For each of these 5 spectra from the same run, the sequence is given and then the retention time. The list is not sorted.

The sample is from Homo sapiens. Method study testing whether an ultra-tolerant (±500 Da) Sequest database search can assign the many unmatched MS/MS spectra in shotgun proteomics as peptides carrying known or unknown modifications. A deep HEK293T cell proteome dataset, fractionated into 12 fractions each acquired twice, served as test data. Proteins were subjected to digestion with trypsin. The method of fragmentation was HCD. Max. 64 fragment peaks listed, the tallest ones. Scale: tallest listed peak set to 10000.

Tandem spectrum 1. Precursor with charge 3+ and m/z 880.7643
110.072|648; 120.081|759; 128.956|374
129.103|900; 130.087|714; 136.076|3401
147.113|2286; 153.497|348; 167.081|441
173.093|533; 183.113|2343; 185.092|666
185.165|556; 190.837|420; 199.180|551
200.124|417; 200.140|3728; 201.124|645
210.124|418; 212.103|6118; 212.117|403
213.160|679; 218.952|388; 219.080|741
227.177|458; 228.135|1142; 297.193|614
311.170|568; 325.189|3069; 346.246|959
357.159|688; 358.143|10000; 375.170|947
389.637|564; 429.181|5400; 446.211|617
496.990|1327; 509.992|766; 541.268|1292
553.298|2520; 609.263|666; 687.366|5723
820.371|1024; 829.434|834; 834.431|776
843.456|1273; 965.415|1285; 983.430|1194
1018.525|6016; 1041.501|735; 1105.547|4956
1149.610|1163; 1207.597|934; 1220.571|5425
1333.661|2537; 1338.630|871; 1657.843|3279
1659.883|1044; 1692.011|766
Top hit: QVM[+15.9949]ALC[+57.0215]TYPNLLDSPSFPEDAKK (0.99)
Peak annotations: y1 at 147.113; y3 at 346.246; y6 at 687.366; y7 at 834.431; y9 at 1018.525; y10 at 1105.547; y11 at 1220.571; y12 at 1333.661; y15 at 1657.843; y15^2 at 829.434; y18^2 at 1041.501; b2 at 228.135; b3 at 375.170; b4 at 446.211; b7 at 820.371; b8 at 983.430; y1-H2O at 129.103; y1-NH3 at 130.087; b2-H2O at 210.124; b3-CH4SO at 311.170; b3-H2O at 357.159; b3-NH3 at 358.143; b4-NH3 at 429.181; b8-H2O at 965.415; a2 at 200.140; int. SP-H2O at 167.081; int. SP at 185.092; int. LL-CO at 199.180; int. PN at 212.103; int. M[+15.9949]A at 219.080; int. LL at 227.177; int. PNL at 325.189; int. PNLLD at 553.298; Imm-F at 120.081; Imm-Y at 136.076
tR = 188.6 min

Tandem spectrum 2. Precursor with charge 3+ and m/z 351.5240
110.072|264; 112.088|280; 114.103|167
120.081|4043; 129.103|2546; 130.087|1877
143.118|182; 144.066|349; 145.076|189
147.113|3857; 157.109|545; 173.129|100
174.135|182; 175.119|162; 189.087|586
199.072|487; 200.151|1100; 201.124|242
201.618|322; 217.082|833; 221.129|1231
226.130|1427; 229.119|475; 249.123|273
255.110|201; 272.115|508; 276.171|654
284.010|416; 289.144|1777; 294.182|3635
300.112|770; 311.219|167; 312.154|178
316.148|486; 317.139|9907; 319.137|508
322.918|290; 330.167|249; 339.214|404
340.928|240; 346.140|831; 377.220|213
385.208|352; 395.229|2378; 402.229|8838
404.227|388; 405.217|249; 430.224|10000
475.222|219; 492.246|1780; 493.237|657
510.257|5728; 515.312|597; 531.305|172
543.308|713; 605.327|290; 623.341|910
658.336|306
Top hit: RC[+57.0215]LLDTFK (0.99)
Peak annotations: y1 at 147.113; y2 at 294.182; y3 at 395.229; y4 at 510.257; y5 at 623.341; b2 at 317.139; b3 at 430.224; b4 at 543.308; b5 at 658.336; y1-H2O at 129.103; y1-NH3 at 130.087; y2-H2O at 276.171; y3-H2O at 377.220; y4-H2O at 492.246; y5-H2O at 605.327; b2-NH3 at 300.112; a2 at 289.144; a3 at 402.229; a4 at 515.312; int. DT-CO at 189.087; int. DT-H2O at 199.072; int. LD-CO at 201.124; int. DT at 217.082; int. TF-CO at 221.129; int. LD at 229.119; int. TF at 249.123; int. LDT-H2O at 312.154; int. LDT at 330.167; Imm-R-NH3 at 112.088; Imm-F at 120.081
tR = 120.0 min

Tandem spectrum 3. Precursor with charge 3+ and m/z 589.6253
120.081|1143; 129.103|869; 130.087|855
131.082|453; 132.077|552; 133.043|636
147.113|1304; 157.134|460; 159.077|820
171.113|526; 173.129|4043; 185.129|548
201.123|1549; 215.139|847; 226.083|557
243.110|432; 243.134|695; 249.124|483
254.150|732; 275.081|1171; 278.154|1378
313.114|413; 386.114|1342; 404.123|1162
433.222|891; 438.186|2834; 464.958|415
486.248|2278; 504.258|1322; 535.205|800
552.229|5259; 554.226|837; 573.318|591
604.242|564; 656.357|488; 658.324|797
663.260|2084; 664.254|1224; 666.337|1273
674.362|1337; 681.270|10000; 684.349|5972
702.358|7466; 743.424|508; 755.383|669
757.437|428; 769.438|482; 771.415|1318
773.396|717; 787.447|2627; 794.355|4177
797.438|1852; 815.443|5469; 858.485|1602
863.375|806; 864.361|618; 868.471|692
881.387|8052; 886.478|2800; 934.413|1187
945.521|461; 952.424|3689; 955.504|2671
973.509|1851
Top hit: EFRAPTLASLENC[+57.0215]MK (0.99)
Peak annotations: y1 at 147.113; y2 at 278.154; y3 at 438.186; y4 at 552.229; y5 at 681.270; y6 at 794.355; y7 at 881.387; y8 at 952.424; b3 at 433.222; b4 at 504.258; b6 at 702.358; b7 at 815.443; b8 at 886.478; b9 at 973.509; y1-H2O at 129.103; y1-NH3 at 130.087; y4-NH3 at 535.205; y5-H2O at 663.260; y7-H2O at 863.375; y7-NH3 at 864.361; y8-H2O at 934.413; b4-H2O at 486.248; b6-H2O at 684.349; b7-H2O at 797.438; b8-H2O at 868.471; b9-H2O at 955.504; a2 at 249.124; a6 at 674.362; a7 at 787.447; a8 at 858.485; a9 at 945.521; int. AS-CO at 131.082; int. LA-CO at 157.134; int. AS at 159.077; int. SL-CO at 173.129; int. LA at 185.129; int. SL at 201.123; int. TL at 215.139; int. LE at 243.134; int. NC[+57.0215] at 275.081; int. ENC[+57.0215]-H2O at 386.114; int. ENC[+57.0215] at 404.123; Imm-F at 120.081; Imm-C(cam) at 133.043
tR = 191.2 min

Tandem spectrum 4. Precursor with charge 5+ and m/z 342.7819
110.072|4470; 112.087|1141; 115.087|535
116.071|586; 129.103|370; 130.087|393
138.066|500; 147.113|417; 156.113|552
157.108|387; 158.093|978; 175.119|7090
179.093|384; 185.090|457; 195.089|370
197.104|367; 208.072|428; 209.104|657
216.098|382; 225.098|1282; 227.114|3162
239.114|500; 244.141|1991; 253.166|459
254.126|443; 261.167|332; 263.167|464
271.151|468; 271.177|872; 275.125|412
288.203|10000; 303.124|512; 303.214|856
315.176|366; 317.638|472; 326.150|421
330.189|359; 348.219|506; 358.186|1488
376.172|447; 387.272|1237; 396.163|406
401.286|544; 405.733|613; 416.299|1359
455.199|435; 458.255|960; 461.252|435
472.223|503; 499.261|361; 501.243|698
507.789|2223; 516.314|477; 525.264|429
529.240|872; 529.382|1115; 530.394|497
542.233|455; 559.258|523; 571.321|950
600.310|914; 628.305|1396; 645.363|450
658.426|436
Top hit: SRNNSHVNREEVIR (0.99)
Peak annotations: y1 at 175.119; y2 at 288.203; y3 at 387.272; y4 at 516.314; y5 at 645.363; y7^2 at 458.255; y8^2 at 507.789; b2 at 244.141; b3 at 358.186; b4 at 472.223; b5 at 559.258; y1-H2O at 157.108; y1-NH3 at 158.093; y2-NH3 at 271.177; b2-NH3 at 227.114; b4-NH3 at 455.199; b5-NH3 at 542.233; a3 at 330.189; int. SH-CO at 197.104; int. SH at 225.098; int. RN at 271.151; int. VNRE at 499.261; int. NREE at 529.240; Imm-H at 110.072; Imm-R-NH3 at 112.087
tR = 31.1 min

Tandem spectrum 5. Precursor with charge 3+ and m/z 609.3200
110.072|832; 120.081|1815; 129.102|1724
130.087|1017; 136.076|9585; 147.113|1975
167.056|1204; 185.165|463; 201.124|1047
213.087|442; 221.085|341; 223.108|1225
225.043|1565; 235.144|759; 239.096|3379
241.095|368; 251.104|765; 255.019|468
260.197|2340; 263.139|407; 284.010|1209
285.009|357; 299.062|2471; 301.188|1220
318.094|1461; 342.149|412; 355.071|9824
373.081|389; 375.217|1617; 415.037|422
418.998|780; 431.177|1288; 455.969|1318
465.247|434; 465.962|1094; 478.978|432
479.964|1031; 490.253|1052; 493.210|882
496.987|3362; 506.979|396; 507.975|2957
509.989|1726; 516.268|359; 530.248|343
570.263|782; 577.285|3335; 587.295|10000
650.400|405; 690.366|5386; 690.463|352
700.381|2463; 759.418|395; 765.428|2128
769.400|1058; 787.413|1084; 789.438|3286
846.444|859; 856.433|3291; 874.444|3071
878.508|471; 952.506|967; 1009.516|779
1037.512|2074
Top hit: RFAPDISSYVLSDDIK (0.99)
Peak annotations: y1 at 147.113; y2 at 260.197; y4 at 490.253; y5 at 577.285; y6 at 690.366; y7 at 789.438; y8 at 952.506; b3 at 375.217; b5 at 587.295; b6 at 700.381; b7 at 787.413; b8 at 874.444; b9 at 1037.512; y1-H2O at 129.102; y1-NH3 at 130.087; b5-NH3 at 570.263; b7-H2O at 769.400; b8-H2O at 856.433; a7 at 759.418; a9 at 1009.516; int. IS at 201.124; int. PD at 213.087; int. SY-CO at 223.108; int. YV-CO at 235.144; int. SY at 251.104; int. YV at 263.139; int. SDD at 318.094; int. LSDD at 431.177; Imm-F at 120.081; Imm-Y at 136.076
tR = 186.7 min